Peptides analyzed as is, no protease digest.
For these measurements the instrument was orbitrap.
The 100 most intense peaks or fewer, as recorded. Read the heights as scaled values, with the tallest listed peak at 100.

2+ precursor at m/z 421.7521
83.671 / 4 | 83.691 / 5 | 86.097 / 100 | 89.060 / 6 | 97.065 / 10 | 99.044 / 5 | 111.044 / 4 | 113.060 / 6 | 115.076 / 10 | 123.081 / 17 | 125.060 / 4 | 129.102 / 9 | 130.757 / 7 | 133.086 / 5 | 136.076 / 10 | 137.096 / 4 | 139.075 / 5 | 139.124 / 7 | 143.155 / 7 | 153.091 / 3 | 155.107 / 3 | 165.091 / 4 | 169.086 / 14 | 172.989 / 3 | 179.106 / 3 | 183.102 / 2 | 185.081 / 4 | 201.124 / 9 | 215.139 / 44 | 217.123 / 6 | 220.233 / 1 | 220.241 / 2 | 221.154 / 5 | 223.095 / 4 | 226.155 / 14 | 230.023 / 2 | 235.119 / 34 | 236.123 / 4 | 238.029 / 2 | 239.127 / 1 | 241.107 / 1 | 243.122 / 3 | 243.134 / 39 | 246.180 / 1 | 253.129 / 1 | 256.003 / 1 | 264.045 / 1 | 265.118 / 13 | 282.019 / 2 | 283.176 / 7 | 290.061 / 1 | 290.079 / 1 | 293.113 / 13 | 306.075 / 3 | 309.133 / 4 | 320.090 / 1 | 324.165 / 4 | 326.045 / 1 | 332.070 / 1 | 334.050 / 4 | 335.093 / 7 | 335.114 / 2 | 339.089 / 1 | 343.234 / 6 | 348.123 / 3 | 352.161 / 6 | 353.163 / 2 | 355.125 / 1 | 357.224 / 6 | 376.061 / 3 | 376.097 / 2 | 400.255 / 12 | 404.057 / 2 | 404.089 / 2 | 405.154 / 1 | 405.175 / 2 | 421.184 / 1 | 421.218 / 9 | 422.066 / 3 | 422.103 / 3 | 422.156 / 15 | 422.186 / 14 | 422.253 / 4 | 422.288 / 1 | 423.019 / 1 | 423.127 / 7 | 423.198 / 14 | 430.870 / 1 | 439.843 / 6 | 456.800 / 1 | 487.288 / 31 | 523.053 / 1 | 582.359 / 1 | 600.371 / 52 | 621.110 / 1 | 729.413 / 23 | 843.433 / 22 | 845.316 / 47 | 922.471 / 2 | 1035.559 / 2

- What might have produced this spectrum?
  IEISGPKV, almost certain, 99%

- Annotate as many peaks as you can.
  86.097 = immonium L/I, 201.124 = internal IS, 215.139 = a2, 226.155 = internal PK, 243.134 = b2, 246.180 = y2, 283.176 = internal GPK, 343.234 = y3, 400.255 = y4, 487.288 = y5, 582.359 = y6-18, 600.371 = y6, 729.413 = y7

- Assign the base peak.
  m/z 86.097 is assigned as immonium L/I, that is, the immonium ion of leucine or isoleucine.

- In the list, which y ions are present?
  y2, y3, y4, y5, y6 and y7.

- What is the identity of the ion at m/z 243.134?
  Identity of m/z 243.134: b2 - the first 2 residues (IE), charge 1+.

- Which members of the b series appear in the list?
  b2.